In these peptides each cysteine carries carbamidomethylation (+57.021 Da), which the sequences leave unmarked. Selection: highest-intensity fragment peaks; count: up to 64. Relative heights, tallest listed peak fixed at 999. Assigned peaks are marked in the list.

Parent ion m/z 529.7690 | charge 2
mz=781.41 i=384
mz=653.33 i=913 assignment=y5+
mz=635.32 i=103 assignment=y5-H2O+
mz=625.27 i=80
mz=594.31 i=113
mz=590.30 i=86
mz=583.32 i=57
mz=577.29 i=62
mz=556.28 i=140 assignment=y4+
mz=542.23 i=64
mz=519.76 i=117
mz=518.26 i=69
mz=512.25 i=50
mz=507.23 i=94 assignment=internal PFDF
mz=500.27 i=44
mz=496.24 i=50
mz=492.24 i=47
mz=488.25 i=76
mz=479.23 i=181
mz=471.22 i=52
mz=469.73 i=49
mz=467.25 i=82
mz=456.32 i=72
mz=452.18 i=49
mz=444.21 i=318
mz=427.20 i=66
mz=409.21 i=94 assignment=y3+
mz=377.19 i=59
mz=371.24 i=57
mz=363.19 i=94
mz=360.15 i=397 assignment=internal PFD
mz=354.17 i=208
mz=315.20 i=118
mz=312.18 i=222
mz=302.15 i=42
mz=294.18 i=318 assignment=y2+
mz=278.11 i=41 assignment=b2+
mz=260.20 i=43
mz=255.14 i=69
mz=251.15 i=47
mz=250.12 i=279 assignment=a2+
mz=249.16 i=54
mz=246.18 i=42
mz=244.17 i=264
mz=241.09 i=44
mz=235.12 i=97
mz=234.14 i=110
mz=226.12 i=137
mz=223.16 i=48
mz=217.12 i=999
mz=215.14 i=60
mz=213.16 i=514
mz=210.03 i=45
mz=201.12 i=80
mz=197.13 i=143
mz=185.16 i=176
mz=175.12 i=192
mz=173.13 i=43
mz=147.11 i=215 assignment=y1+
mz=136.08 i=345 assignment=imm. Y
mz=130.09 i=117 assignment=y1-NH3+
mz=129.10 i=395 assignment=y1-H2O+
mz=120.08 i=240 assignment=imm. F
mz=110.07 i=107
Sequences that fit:
1. NYKPFDFK - almost certain, 99%
PTMs: none; Elemental formula: C52H71N11O13; Precursor mass error: +0.2 ppm; Bonds covered: 6 of 7; Source protein: Fatty acid desaturase domain-containing protein (PPAR00522_LOCUS2161, A0A7S0YAH9); Protein positions: 396-403; Residues whose order the peaks leave open: N1-Y2

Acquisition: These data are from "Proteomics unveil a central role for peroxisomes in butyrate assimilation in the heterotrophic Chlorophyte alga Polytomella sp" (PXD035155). Origin (species): Polytomella sp. SAG 198.80. Sample details: strain: SAG 198.80; material: cells; medium: HBP medium with butyrate (1 gC/L); time: exponential growth phase. Proteins were cut into peptides with trypsin. The mass spectrometer used for acquisition was Q Exactive HF.